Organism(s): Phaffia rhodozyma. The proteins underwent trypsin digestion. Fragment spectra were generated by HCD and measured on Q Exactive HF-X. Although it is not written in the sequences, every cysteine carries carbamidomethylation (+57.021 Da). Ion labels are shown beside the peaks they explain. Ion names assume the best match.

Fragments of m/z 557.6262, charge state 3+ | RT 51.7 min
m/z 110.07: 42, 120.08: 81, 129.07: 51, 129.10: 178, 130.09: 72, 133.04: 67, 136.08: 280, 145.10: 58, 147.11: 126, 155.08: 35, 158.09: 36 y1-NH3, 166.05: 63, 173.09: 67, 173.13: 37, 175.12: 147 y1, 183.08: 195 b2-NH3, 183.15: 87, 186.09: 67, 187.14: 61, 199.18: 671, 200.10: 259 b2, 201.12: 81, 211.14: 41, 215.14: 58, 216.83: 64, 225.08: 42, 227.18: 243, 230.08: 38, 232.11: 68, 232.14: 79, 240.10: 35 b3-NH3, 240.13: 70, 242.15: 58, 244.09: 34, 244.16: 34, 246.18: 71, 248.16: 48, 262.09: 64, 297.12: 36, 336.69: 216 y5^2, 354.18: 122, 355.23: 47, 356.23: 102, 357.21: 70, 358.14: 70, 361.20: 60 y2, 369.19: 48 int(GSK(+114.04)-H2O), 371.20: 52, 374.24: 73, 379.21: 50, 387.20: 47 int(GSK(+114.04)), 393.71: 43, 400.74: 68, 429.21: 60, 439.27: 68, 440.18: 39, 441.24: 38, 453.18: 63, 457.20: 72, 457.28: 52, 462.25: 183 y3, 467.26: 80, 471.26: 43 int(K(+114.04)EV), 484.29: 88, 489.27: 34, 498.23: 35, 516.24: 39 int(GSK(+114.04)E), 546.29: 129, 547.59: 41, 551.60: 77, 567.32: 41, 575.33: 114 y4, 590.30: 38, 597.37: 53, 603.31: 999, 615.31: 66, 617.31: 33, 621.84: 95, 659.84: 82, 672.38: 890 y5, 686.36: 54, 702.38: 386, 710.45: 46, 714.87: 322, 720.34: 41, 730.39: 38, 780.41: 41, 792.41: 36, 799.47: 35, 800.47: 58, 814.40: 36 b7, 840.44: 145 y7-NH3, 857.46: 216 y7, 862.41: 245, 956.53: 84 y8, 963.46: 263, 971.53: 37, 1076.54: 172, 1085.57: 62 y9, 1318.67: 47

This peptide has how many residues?
14 residues in total.

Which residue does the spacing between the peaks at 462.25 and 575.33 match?
Observed difference: 113.08. Matching residue: leucine or isoleucine (L/I). Residue mass: 113.08.

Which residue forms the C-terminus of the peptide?
Arginine, R.

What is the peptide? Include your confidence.
AQGSK(+114.04)EVGQPLTWR (confidence 99%)

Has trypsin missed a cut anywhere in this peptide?
Zero.

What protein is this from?
Tetratricopeptide-like helical (A0A0F7SFB9), residues 73 to 86.

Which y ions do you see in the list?
y1, y2, y3, y4, y5, y7, y8 and y9.

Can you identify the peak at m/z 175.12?
m/z 175.12, ion y1, the last residue (R), charge 1+.